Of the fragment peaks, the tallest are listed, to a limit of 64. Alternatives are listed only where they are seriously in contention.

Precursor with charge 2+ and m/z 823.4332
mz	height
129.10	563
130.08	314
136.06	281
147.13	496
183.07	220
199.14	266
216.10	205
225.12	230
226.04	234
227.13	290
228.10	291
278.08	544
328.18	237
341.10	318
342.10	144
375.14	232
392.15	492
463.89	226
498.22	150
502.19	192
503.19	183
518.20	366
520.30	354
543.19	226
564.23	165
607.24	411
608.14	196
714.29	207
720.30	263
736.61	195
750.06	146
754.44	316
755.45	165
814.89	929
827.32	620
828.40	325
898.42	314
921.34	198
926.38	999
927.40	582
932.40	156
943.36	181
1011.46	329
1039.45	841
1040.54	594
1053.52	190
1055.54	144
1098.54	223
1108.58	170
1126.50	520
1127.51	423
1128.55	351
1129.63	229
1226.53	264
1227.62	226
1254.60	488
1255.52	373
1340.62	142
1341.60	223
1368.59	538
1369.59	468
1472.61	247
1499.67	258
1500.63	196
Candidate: (+42.01)-MMGRPVLVLSQNMK, 99%
Mods: acetylation on the N-terminus
Calculated monoisotopic mass: 1644.8514 Da
Mass error: +0.3 ppm
Intensity explained: 65%
Bond coverage: 11 of 13
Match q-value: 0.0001
What each peak is:
y1-H2O: 129.10
y1: 147.13
y2: 278.08
y3-NH3: 375.14
y3: 392.15
b8^2: 463.89
y4-H2O: 502.19
b4: 518.20
y4 or b9^2: 520.30
y5: 607.24
y5 iso1: 608.14
b6: 714.29
y6: 720.30
b7: 827.32
b7 iso1: 828.40
b8: 926.38
b8 iso1: 927.40
y8: 932.40
b9: 1039.45
b9 iso1: 1040.54
a10: 1098.54
b10-H2O: 1108.58
b10: 1126.50
b10 iso1: 1127.51
y10: 1128.55
y10 iso1: 1129.63
b11: 1254.60
b11 iso1: 1255.52
a12: 1340.62
y12: 1341.60
b12: 1368.59
b12 iso1: 1369.59
y13: 1472.61
b13: 1499.67
b13 iso1: 1500.63

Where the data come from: Derived from Xenopus laevis. Conditions of this sample: material: egg extract; extract: biotinylated H3.3 N-terminal tail peptide pull-down, streptavidin beads. Digested with trypsin. Fragmentation was carried out by HCD, with Orbitrap Fusion as the instrument. Fragment m/z values are accurate only to about 0.5.